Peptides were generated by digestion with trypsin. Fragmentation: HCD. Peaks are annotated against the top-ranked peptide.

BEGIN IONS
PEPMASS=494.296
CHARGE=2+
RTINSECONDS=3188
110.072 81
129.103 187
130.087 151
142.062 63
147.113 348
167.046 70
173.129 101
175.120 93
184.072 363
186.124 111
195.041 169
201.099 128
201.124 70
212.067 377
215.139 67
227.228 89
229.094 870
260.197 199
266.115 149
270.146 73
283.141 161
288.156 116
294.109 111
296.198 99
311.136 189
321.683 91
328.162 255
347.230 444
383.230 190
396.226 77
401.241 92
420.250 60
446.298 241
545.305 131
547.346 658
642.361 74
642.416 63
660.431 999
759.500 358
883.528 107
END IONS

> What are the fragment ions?
y1-H2O+ (129.103), y1-NH3+ (130.087), y1+ (147.113), int(TV-CO) (173.129), a2+ (201.099), int(TV) (201.124), b2-NH3+ (212.067), y4-NH3++ (215.139), b2+ (229.094), y2+ (260.197), int(TVS-H2O) (270.146), int(TVS) (288.156), b3-NH3+ (311.136), b3+ (328.162), y3+ (347.230), int(LTVS) (401.241), y4+ (446.298), y5+ (547.346), y6-H2O+ (642.416), y6+ (660.431), y7+ (759.500)

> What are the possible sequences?
1. NNVLTVSIK - 99%